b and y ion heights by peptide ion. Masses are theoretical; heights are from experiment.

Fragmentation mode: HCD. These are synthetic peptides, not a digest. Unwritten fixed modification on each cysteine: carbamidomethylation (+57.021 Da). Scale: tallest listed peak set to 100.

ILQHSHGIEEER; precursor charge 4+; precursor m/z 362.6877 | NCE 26
175.119 47 y1
227.175 10 b2
239.466 6 b6+++
258.473 3 b7+++
304.162 83 y2
355.234 3 b3
358.696 12 b6++
365.172 11 y9+++
387.206 61 b7++
407.858 5 y10+++
433.204 71 y3
435.209 12 y7++
443.748 7 b8++
445.553 41 y11+++
478.725 22 y8++
508.270 8 b9++
547.255 75 y9++
562.247 100 y4
611.284 11 y10++
675.331 13 y5
732.352 41 y6
773.405 19 b7
869.411 23 y7
956.443 19 y8

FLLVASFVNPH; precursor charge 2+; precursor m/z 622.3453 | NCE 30
156.077 16 y1
253.130 62 y2
261.160 100 b2
367.172 19 y3
374.244 46 b3
466.241 13 y4
473.312 4 b4
544.349 2 b5
613.309 10 y5
700.341 31 y6
771.378 61 y7
870.447 34 y8
983.531 27 y9
1096.615 1 y10

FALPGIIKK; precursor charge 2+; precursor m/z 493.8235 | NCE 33
147.113 5 y1
219.113 69 b2
275.208 11 y2
328.229 24 y6++
332.197 4 b3
384.771 8 y7++
388.292 7 y3
501.376 2 y4
558.397 9 y5
655.450 100 y6
768.534 20 y7
839.571 9 y8